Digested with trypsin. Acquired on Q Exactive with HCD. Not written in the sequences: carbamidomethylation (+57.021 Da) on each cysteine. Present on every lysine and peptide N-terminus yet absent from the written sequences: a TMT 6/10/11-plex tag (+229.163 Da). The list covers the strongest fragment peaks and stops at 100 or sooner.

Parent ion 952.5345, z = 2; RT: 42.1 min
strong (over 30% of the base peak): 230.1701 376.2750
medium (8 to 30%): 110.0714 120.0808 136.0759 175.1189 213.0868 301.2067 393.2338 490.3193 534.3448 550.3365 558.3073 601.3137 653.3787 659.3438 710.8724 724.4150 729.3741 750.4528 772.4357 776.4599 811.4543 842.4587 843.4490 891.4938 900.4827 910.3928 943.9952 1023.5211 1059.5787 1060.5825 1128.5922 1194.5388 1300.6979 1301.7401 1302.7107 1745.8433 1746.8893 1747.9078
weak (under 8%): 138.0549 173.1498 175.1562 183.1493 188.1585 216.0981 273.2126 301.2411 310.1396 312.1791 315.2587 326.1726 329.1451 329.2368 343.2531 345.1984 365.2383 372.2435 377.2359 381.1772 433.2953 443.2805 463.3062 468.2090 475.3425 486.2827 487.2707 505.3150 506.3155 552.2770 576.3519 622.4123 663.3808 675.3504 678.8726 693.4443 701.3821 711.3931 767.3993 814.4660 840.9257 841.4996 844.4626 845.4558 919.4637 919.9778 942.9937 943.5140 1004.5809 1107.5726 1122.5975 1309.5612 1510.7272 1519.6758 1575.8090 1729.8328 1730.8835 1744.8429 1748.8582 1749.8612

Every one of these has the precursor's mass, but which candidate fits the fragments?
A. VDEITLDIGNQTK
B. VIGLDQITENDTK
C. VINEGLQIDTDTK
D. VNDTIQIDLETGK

D, peptide VNDTIQIDLETGK. b and y ions that find a matching peak: 3 for A, 2 for B, 2 for C and 14 for D.

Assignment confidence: 90%
Fragment ions:
376.2750 → y1
433.2953 → y2
534.3448 → y3
663.3808 → y4
776.4599 → y5
891.4938 → y6
1004.5809 → y7
1575.8090 → y12
329.2368 → b1
443.2805 → b2
558.3073 → b3
659.3438 → b4
772.4357 → b5
900.4827 → b6
1128.5922 → b8
301.2411 → a1
943.5140 → p-H2O++
230.1701 → whole tag